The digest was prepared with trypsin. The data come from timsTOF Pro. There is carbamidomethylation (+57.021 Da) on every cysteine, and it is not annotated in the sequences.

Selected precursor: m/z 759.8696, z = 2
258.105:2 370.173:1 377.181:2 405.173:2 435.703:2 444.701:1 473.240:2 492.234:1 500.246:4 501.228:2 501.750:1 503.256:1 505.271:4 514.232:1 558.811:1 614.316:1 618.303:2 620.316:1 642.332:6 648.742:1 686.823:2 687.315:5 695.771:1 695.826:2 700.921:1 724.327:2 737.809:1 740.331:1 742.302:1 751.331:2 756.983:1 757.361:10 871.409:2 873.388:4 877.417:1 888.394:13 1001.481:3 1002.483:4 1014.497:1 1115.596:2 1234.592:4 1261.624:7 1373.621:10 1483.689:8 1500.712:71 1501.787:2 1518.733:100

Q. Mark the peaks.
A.
- y4, 505.271
- y5 +H, 642.332
- y6 +D, 757.361
- y7 +M, 888.394
- y7++, 444.701
- y8 +L, 1001.481
- y10 +FL, 1261.624
- b2 +QE, 258.105
- b3 +F, 405.173
- b7, 877.417
- b11++, 686.823
- y6-NH3, 740.331
- y6-H2O++, 370.173
- y7-H2O++, 435.703
- y8-H2O++, 492.234
- b4-H2O, 500.246
- b4-NH3, 501.228
- b5-NH3, 614.316
- a3, 377.181
- precursor, 1518.733
- LLMD internal, 473.240

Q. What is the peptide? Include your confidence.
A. QEFLLMDHSDRK
Estimated confidence: confident, 99%
Lower-ranked matches: -

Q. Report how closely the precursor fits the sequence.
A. Theoretical m/z 759.8721; mass error -3.3 ppm.

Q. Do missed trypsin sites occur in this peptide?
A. Uncut after R11; total 1.

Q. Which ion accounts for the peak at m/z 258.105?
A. m/z 258.105 corresponds to b2, i.e. the first 2 residues (QE), charge 1+.

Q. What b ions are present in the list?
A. b2, b3, b7 and b11.